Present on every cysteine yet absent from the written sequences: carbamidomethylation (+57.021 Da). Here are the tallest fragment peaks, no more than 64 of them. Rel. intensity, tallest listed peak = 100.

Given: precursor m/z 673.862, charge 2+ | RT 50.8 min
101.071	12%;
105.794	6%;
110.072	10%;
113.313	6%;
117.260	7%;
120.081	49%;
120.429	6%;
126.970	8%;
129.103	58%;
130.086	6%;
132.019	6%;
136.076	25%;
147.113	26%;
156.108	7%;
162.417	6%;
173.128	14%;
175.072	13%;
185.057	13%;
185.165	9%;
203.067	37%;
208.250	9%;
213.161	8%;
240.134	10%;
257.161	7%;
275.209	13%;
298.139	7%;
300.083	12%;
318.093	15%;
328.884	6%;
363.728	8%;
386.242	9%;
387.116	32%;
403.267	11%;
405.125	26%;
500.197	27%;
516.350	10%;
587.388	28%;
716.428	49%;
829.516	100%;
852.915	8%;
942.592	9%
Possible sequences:
* N[Deamidated]SDSILEAIQKK | 98%
Molecular formula: C57H99N15O22
Theoretical neutral mass: 1345.7089 Da
Explained intensity: 70%
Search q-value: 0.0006
Peak identities: 147.11 (y1), 275.21 (y2), 403.27 (y3), 516.35 (y4), 587.39 (y5), 716.43 (y6), 829.52 (y7), 942.59 (y8), 203.07 (b2), 318.09 (b3), 405.13 (b4), 129.10 (y1-H2O), 130.09 (y1-NH3), 386.24 (y3-NH3), 185.06 (b2-H2O), 300.08 (b3-H2O), 387.12 (b4-H2O), 500.20 (b5-H2O), 175.07 (a2), 257.16 (internal QK), 101.07 (imm. Q)

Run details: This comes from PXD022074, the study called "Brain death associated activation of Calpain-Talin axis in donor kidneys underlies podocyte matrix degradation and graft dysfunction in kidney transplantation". Sample species: Homo sapiens. Proteolytic enzyme: trypsin. These spectra were measured on Q Exactive HF.